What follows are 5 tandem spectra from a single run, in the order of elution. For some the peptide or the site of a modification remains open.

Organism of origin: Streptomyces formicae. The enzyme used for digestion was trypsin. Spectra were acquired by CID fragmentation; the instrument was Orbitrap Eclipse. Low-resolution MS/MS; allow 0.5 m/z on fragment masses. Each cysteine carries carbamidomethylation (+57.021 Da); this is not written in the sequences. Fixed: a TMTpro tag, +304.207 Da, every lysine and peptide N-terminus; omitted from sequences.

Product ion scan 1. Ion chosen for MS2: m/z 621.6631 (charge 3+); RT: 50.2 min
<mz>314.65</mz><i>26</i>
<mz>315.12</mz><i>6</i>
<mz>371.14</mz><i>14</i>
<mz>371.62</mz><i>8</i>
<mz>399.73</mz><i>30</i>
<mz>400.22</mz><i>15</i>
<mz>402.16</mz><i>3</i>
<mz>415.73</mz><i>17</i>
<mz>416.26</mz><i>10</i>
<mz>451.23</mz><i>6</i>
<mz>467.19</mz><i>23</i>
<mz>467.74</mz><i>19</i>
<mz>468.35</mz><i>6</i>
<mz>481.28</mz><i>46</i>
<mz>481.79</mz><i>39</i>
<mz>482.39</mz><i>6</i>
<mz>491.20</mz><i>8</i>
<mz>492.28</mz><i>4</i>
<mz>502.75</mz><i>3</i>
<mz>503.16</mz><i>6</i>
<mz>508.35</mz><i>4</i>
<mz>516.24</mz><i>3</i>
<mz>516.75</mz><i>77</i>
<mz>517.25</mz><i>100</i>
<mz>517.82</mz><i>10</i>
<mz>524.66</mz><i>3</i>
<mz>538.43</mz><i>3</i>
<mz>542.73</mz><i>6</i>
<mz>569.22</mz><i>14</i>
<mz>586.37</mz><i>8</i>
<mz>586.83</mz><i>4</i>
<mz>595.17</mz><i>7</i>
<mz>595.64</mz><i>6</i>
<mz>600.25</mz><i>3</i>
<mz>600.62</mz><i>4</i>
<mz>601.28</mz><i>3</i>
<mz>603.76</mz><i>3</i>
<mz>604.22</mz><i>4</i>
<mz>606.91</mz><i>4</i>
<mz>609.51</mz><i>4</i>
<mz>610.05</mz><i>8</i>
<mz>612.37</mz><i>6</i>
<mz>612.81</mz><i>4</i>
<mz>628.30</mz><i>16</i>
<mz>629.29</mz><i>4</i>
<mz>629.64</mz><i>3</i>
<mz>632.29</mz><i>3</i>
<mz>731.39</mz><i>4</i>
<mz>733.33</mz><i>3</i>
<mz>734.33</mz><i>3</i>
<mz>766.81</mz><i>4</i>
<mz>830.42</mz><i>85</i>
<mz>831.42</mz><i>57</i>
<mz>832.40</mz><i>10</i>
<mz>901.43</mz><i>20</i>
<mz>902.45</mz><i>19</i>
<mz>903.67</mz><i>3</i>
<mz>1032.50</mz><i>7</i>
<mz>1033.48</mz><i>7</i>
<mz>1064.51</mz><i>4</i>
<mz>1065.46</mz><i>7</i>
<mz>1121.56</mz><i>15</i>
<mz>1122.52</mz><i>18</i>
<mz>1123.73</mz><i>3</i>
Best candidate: GEHLGYAPTTEAVGR selected as M+1 - 0.99
Backbone bonds with an ion: 9 of 14
Measured neutral mass: 1861.967 Da (M+1 peak)
What each peak is:
402.16 → y_4
632.29 → y_6 +TE
733.33 → y_7 +T
830.42 → y_8 +P
415.73 → y_8(2+)
901.43 → y_9 +A
451.23 → y_9(2+)
1064.51 → y_10 +Y
1121.56 → y_11 +G
491.20 → b_2 +GE
628.30 → b_3 +H
314.65 → b_3(2+)
371.14 → b_4(2+) +L
399.73 → b_5(2+) +G
481.28 → b_6(2+) +Y
1032.50 → b_7 +A
517.25 → b_7(2+)
600.25 → a_3
629.29 → b_3+i
831.42 → y_8+i

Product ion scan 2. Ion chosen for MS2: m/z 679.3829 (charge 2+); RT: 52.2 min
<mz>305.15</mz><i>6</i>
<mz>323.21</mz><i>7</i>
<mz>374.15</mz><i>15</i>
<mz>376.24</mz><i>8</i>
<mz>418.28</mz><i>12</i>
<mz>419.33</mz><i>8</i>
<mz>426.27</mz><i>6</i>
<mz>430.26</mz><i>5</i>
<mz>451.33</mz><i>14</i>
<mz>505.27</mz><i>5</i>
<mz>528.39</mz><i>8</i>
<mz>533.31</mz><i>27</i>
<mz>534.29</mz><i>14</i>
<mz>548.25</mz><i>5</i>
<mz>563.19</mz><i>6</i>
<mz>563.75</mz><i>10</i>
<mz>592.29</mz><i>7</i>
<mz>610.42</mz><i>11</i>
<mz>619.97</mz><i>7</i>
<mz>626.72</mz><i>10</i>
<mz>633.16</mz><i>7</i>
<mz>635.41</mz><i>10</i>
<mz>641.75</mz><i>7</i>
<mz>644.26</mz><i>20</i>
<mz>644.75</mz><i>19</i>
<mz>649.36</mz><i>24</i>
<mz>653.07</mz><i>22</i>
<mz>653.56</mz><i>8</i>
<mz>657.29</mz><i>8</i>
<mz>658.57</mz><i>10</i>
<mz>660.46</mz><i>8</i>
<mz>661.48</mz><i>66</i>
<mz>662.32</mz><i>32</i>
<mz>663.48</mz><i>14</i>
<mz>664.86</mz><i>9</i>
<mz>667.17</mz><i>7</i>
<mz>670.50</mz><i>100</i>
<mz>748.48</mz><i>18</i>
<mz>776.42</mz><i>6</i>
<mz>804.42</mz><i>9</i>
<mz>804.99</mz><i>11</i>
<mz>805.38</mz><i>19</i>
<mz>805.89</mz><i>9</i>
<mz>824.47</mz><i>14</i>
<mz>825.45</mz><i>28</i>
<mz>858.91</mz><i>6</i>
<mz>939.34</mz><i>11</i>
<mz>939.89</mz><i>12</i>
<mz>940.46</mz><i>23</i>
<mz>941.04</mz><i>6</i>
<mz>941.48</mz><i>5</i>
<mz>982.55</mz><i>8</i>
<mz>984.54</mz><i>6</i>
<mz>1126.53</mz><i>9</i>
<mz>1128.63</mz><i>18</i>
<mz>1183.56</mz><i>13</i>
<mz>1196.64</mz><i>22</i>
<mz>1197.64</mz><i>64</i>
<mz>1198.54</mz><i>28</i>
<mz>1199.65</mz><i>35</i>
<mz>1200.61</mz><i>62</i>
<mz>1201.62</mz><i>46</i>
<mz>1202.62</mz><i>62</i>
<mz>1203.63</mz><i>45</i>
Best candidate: IDELHAAAGR selected as M+1 - 0.98
Backbone bonds with an ion: 3 of 9
Measured neutral mass: 1356.751 Da (M+1 peak)
What each peak is:
374.15 → y_4
824.47 → y_8
939.34 → y_9 +D
418.28 → b_1 +I
533.31 → b_2 +D
644.26 → b_3-H2O
505.27 → a_2

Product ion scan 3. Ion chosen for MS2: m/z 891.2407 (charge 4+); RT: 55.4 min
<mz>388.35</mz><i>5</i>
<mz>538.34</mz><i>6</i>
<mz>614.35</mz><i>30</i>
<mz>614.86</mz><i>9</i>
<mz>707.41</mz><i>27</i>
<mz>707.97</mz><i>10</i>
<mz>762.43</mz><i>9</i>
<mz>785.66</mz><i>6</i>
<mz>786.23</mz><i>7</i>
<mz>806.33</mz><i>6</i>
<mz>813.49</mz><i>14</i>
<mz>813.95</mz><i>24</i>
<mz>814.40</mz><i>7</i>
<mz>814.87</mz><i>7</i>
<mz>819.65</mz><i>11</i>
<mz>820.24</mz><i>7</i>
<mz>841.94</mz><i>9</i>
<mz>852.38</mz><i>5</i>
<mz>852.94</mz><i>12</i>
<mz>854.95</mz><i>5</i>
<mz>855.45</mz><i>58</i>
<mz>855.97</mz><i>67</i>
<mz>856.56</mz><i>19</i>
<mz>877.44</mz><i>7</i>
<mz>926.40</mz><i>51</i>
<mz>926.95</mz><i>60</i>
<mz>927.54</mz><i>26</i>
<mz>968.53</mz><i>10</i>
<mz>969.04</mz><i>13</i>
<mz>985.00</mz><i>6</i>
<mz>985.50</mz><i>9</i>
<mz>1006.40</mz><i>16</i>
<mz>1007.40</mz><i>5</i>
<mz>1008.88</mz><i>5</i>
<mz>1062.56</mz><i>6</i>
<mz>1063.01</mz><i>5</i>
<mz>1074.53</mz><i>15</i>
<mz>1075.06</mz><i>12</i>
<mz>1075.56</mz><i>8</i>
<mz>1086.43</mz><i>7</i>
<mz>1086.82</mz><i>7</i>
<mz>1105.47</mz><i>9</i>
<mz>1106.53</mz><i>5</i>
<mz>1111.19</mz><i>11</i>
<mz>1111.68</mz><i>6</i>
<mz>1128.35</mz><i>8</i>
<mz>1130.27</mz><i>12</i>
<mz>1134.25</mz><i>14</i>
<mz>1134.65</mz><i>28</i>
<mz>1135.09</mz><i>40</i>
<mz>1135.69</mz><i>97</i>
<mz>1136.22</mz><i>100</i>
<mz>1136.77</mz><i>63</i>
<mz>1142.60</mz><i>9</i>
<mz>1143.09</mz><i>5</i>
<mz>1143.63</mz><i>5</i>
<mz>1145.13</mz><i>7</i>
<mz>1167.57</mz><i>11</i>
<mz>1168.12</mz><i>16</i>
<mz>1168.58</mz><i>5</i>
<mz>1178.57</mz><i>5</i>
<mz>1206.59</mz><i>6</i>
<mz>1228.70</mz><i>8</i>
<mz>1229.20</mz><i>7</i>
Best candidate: AEETAAEVTAKPEPDADKGEASK selected as M+1 - 0.99
Backbone bonds with an ion: 11 of 22
Measured neutral mass: 3560.934 Da (M+1 peak)
What each peak is:
538.34 → y_2 +SK
614.35 → y_6(2+)
926.95 → y_12(2+)
1142.60 → y_13(2+) +K
762.43 → y_13(3+)
1228.70 → y_15(2+) +TA
819.65 → y_15(3+)
806.33 → b_5
877.44 → b_6 +A
1006.40 → b_7 +E
1105.47 → b_8 +V
1206.59 → b_9 +T
855.97 → b_11(2+) +AK
968.53 → b_13(2+) +PE
1074.53 → b_15(2+) +PD
1167.57 → b_17(2+) +AD
707.41 → y_8(2+) or a_4
813.49 → y_10(2+) or y_15-H2O(3+)
1007.40 → b_7+i
1106.53 → b_8+i

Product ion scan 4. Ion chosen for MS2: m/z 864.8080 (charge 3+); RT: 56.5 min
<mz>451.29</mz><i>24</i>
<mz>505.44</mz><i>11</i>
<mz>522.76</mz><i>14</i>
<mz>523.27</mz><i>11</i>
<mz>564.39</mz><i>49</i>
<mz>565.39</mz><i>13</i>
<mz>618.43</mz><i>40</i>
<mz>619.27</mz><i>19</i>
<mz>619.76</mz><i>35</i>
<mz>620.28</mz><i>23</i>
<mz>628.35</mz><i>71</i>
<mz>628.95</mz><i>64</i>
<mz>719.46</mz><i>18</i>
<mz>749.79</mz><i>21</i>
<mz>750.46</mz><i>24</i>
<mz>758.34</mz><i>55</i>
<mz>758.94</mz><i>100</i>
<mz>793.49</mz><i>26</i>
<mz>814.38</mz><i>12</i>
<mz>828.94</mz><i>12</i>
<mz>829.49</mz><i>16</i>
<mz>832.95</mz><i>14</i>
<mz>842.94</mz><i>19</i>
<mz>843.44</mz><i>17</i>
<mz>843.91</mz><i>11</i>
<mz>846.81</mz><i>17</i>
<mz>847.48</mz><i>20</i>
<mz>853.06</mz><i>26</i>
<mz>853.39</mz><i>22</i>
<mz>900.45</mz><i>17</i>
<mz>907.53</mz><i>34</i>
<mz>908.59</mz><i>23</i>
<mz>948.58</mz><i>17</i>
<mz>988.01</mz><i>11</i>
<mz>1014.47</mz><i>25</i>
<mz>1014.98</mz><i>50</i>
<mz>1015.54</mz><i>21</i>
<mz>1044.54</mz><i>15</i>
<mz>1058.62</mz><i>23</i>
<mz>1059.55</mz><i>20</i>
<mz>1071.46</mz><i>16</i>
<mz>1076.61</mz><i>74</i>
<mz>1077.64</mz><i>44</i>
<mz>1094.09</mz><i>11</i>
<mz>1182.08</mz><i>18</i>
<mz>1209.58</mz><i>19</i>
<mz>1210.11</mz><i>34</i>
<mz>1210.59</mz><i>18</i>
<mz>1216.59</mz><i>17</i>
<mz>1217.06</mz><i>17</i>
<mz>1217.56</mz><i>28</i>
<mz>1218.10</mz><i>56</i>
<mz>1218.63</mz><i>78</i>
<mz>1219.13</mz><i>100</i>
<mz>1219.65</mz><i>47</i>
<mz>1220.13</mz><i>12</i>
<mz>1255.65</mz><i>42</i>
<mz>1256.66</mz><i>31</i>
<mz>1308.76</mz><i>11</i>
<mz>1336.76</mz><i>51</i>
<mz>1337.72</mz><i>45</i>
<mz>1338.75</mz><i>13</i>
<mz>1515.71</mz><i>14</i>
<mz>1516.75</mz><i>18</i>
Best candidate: TVITQTQPYPNHNGGDIK selected as M+1 - 0.65; alternatively TVITQTQPYPNHN[Deamidated]GGDIK - 0.20; alternatively TVITQTQPYPN[Deamidated]HNGGDIK - 0.10
The extra dalton could be deamidation or an isotope peak.
Measured neutral mass: 2591.402 Da (M+1 peak)
What each peak is (best match):
451.29 → y_1 +K
564.39 → y_2 +I
793.49 → y_5 +GGD
907.53 → y_6 +N
1044.54 → y_7 +H
522.76 → y_7(2+)
1255.65 → y_9 +PN
628.35 → y_9(2+)
1515.71 → y_11 +PY
758.34 → y_11(2+)
505.44 → b_2 +TV
618.43 → b_3 +I
719.46 → b_4 +T
847.48 → b_5 +Q
948.58 → b_6 +T
1076.61 → b_7 +Q
1336.76 → b_9 +PY
842.94 → b_12(2+) +PNH
900.45 → b_13(2+) +N
1014.98 → b_16(2+) +GGD
1071.46 → b_17(2+) +I
829.49 → b_5-H2O
1058.62 → b_7-H2O
565.39 → y_2+i
619.27 → b_3+i
908.59 → y_6+i
1077.64 → b_7+i
1256.66 → y_9+i
1337.72 → b_9+i

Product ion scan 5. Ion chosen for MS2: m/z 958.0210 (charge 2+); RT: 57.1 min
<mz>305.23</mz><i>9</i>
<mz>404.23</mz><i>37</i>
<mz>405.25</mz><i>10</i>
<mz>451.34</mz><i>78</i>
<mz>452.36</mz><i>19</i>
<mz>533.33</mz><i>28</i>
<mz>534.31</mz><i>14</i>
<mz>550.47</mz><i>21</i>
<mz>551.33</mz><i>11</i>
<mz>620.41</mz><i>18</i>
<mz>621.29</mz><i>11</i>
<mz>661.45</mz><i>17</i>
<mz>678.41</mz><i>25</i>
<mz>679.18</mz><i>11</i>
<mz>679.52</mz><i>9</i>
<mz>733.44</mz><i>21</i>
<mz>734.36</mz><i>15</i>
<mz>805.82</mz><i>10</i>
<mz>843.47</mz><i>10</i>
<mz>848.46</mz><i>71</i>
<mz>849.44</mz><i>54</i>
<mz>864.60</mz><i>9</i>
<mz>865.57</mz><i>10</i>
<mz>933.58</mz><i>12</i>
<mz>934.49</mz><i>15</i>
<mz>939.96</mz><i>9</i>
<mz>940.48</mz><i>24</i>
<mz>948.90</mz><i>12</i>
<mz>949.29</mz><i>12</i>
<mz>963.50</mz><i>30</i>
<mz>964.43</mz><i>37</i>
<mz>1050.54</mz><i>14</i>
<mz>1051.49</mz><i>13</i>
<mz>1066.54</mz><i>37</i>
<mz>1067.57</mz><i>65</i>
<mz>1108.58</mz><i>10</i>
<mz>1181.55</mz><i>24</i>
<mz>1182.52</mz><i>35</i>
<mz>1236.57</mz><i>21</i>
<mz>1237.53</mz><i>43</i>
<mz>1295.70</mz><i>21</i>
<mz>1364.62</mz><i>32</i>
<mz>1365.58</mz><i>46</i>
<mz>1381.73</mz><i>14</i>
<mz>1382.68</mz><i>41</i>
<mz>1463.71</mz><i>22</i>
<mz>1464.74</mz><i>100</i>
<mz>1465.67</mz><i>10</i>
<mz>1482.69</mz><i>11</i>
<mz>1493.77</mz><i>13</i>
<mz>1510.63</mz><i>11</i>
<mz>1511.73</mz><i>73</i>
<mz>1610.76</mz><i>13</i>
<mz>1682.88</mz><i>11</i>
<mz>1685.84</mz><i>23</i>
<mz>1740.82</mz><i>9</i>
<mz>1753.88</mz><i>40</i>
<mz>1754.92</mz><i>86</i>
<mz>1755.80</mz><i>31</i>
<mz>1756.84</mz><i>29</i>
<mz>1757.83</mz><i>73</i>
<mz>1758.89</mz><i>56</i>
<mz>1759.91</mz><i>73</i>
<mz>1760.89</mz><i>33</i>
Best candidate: VESIDDSGEQVK selected as M+1 - 0.99
Backbone bonds with an ion: 10 of 11
Measured neutral mass: 1914.027 Da (M+1 peak)
What each peak is:
451.34 → y_1 +K
550.47 → y_2 +V
678.41 → y_3 +Q
864.60 → y_5 +GE
1066.54 → y_7 +DS
1181.55 → y_8 +D
1381.73 → y_10 +SI
1510.63 → y_11 +E
404.23 → b_1 +V
533.33 → b_2 +E
620.41 → b_3 +S
733.44 → b_4 +I
848.46 → b_5 +D
963.50 → b_6 +D
1050.54 → b_7 +S
1236.57 → b_9 +GE
1364.62 → b_10 +Q
1463.71 → b_11 +V
661.45 → y_3-NH3
933.58 → y_6-H2O
934.49 → y_6-NH3
1493.77 → y_11-NH3
405.25 → b_1+i
452.36 → y_1+i